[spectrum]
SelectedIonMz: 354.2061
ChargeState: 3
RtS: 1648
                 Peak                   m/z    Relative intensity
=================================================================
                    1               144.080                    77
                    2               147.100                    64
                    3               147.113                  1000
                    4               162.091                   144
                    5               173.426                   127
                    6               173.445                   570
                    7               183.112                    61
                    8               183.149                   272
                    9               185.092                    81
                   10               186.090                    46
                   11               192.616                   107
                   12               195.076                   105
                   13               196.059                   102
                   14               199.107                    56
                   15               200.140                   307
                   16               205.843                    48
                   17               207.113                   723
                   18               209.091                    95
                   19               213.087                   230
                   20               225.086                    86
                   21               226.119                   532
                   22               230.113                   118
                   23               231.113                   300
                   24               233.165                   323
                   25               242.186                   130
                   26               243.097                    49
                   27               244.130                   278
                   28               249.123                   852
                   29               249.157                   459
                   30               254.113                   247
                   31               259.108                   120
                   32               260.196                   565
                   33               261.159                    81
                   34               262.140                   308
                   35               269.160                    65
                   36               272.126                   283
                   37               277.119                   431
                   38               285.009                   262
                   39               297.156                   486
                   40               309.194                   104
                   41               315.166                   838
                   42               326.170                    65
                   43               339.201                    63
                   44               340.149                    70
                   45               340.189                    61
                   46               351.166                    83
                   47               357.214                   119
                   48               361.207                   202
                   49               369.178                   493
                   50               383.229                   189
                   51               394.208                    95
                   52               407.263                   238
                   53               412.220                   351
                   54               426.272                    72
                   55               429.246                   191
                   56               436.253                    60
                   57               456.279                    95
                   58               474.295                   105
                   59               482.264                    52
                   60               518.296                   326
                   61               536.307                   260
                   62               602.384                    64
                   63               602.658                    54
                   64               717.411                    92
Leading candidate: AKDPIEFLK (prob. 99%)
Precursor mass error: +0.0 ppm | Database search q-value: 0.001 | Source protein: Acetoin dehydrogenase E1 component (TPP-dependent alpha subunit) (acoA, Q18CB6) | Location: 264-272 | Species: Clostridioides difficile
Marked peaks: 147.11 [y_1], 183.11 [b_2-NH3], 200.14 [b_2], 242.19 [y_2-H2O], 260.20 [y_2], 297.16 [b_3-H2O], 315.17 [b_3], 326.17 [internal-DPI], 340.19 [internal-PIE], 394.21 [b_4-H2O], 407.26 [y_3], 412.22 [b_4], 518.30 [y_4-H2O], 536.31 [y_4]

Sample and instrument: Organism of origin: Clostridioides difficile 630. The sample: strain: 630; material: cell lysate; extract: RNA-bait pull-down eluate (streptavidin beads). Cleaved with trypsin. Instrument: Orbitrap Fusion (fragmentation by HCD).